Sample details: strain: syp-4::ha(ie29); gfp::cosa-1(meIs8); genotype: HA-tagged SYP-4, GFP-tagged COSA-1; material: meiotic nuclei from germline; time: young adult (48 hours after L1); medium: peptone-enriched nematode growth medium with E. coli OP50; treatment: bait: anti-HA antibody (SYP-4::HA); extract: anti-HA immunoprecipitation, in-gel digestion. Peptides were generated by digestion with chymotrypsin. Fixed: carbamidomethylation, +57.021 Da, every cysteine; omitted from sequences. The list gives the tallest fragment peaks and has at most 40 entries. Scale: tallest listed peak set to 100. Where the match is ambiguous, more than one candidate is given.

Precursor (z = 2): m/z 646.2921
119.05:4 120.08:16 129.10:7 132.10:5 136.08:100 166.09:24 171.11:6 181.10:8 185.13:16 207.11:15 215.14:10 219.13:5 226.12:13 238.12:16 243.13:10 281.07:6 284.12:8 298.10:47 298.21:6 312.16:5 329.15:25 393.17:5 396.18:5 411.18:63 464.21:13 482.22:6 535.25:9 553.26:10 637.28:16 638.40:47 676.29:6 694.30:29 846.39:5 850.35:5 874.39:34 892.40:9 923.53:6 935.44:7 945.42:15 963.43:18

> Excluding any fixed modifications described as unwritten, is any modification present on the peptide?
No.

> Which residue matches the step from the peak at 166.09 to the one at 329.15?
Spacing 163.06 -> tyrosine (Y), residue mass 163.06.

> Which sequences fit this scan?
CHLPEGPTAYF (prob. 0.99)

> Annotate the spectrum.
Imm-Y 136.08; b3 411.18; b2 298.10; b8-18 874.39; b6 694.30; y2 329.15; y1 166.09; b9 963.43; Imm-F 120.08; b5 637.28; b9-18 945.42; int(PEGPTA) 553.26; b8 892.40; int(PEG) 284.12; a9 935.44; b9^2 482.22; b6-18 676.29; b7^2 396.18; b3-18 393.17